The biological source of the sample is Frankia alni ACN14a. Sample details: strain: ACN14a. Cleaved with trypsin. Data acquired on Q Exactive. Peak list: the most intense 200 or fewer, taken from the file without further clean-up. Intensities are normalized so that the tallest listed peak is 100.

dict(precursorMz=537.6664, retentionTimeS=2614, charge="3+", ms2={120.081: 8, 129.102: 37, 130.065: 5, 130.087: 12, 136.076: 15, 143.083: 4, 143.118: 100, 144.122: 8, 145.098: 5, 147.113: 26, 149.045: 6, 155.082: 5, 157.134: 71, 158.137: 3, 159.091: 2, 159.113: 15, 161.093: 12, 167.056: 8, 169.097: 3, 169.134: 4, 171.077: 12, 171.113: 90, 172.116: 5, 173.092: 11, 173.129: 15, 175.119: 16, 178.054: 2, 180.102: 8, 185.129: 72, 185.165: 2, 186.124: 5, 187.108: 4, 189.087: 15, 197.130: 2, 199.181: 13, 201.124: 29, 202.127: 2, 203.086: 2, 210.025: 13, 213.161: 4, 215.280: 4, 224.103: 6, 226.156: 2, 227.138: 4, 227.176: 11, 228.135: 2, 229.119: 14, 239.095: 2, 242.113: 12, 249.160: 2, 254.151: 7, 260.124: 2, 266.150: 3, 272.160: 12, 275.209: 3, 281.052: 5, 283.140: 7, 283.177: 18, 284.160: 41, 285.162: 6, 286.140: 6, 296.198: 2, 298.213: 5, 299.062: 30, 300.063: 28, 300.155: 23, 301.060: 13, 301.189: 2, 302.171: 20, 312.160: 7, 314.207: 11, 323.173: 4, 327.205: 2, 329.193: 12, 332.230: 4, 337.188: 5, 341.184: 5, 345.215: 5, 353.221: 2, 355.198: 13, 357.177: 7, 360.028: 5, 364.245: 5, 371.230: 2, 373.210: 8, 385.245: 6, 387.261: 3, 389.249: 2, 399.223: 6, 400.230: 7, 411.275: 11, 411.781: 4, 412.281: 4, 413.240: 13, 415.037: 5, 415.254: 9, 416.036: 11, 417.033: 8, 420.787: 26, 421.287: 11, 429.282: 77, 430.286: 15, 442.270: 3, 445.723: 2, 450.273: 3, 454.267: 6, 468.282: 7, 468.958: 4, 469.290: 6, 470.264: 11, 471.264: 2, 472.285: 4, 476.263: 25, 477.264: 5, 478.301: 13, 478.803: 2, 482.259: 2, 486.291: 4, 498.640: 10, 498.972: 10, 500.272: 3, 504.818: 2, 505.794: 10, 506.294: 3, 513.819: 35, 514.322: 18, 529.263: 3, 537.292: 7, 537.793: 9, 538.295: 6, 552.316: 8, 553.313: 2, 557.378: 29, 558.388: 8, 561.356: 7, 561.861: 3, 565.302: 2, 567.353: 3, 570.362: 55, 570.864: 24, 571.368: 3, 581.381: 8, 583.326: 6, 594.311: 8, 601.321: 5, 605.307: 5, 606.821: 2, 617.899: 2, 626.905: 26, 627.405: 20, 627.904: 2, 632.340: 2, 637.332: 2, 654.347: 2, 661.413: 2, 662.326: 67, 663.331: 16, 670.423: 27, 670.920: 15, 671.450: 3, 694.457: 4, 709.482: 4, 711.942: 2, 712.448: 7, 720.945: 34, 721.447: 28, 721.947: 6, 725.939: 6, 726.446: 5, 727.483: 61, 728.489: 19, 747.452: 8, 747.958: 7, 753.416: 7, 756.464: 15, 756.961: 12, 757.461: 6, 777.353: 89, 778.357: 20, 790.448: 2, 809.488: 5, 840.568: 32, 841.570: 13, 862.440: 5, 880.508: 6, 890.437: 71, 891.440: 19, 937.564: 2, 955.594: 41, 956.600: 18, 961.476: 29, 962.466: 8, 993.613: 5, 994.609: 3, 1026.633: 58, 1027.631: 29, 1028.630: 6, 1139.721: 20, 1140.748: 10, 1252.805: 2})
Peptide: VATSLLADLGIKPGKK
Reliability: almost certain, 99%
Elemental formula: C73H131N19O21; Mass error: +0.4 ppm; Share of listed intensity explained: 58%; Bond coverage: 14 of 15; From protein: Type I-E CRISPR-associated protein Cas7/Cse4/CasC (FRAAL0455, Q0RTG8); Residues: 90-105; Measured neutral mass: 1609.977 Da; Residues the ladder does not order: G10-I11
Assigned peaks: 143.118 a2, 171.113 b2, 429.282 y4, 727.483 y7, 1026.633 y10, 570.362 y11++, 955.594 y9, 284.160 TSL-H2O internal, 129.102 y1-H2O, 513.819 y10++, 720.945 y14++, 840.568 y8, 1027.631 y10 M+1, 201.124 SL internal, 557.378 y5, 721.447 y14++ M+1, 670.423 y13++, 626.905 y12++, 420.787 y8++, 147.113 y1, 570.864 y11++ M+1, 300.155 LAD internal, 627.405 y12++ M+1, 302.171 TSL internal, 1139.721 y11, 728.489 y7 M+1, 283.177 KPG internal, 956.600 y9 M+1, 514.322 y10++ M+1, 756.464 y15++, 670.920 y13++ M+1, 173.129 SL-CO internal, 189.087 TS internal, 430.286 y4 M+1, 229.119 DL internal, 199.181 LL-CO internal, 478.301 y9++, 841.570 y8 M+1, 242.113 ATS-H2O internal, 130.087 y1-NH3, 161.093 TS-CO internal, 272.160 b3, 756.961 y15++ M+1, 171.077 TS-H2O internal, 227.176 LL internal, 421.287 y8++ M+1, 411.275 y4-H2O, 173.092 AT internal, 314.207 SLL internal, 415.254 TSLL internal, 747.452 y15-H2O++, 144.122 a2 M+1, 373.210 ATSL internal, 254.151 b3-H2O, 357.177 ADLG internal, 747.958 y15-H2O++ M+1, 753.416 b8-H2O, 561.356 y11-H2O++, 399.223 DLGI internal, 721.947 y14++ M+2, 454.267 b5-H2O, 286.140 DLG internal, 285.162 TSL-H2O internal M+1, 1028.630 y10 M+2, 385.245 SLLA internal, 757.461 y15++ M+2, 364.245 y7++, 341.184 b4-H2O, 172.116 b2 M+1, 145.098 AT-CO internal, 186.124 GK internal, 155.082 PG internal, 412.281 y4-H2O M+1, 332.230 y3, 561.861 y11-H2O++ M+1, 571.368 y11++ M+2, 567.353 b6-H2O, 275.209 y2, 296.198 SLL-H2O internal, 661.413 y13-H2O++, 711.942 y14-H2O++, 504.818 y10-H2O++, 1252.805 y12, 478.803 y9++ M+1, 617.899 y12-H2O++, 202.127 SL internal M+1, 627.904 y12++ M+2, 226.156 KP internal, 260.124 ATS internal
Likely also present: LALDGEFGPR/2 at m/z 537.78, with 175.119 y1, 185.129 b2, 298.213 b3, 329.193 y3, 413.240 b4, 470.264 b5, 476.263 y4, 605.307 y5, 662.326 y6, 777.353 y7, 890.437 y8, 961.476 y9